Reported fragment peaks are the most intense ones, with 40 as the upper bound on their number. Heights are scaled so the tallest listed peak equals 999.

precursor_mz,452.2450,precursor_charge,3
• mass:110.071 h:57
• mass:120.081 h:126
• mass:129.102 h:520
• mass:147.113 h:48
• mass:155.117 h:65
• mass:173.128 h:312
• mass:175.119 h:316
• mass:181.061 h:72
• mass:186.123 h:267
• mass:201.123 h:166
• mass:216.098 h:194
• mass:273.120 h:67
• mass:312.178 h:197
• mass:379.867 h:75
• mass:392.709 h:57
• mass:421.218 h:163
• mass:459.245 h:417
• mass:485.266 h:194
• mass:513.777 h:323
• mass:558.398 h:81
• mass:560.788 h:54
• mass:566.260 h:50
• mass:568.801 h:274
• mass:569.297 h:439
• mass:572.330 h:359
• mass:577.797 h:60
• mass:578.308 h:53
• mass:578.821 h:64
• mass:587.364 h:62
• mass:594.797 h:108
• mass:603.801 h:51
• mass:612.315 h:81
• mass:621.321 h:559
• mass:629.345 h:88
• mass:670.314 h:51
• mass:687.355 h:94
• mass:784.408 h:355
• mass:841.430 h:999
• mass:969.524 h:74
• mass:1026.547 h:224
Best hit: LSQGKGPDIFHR [firm]
Calculated monoisotopic mass: 1353.7153 Da
Mass error: -1.6 ppm
Intensity explained: 81%
Bonds covered: 11 of 11
Measured neutral mass: 1353.713 Da
Order not shown by the fragments: none
Fragment assignments: imm. H at 110.071, imm. F at 120.081, a2 at 173.128, y1 at 175.119, int. GK at 186.123, b2 at 201.123, int. SQ at 216.098, int. SQG at 273.120, y2 at 312.178, y6^2 at 392.709, y7^2 at 421.218, y3 at 459.245, y8^2 at 485.266, y9^2 at 513.777, y10-18^2 at 568.801, y10-17^2 at 569.297, y4 at 572.330, y11-18^2 at 612.315, y11^2 at 621.321, y5 at 687.355, y6 at 784.408, y7 at 841.430, y8 at 969.524, y9 at 1026.547

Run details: Sample conditions: run type: standard. Fragmentation method: HCD. Material: synthetic peptides.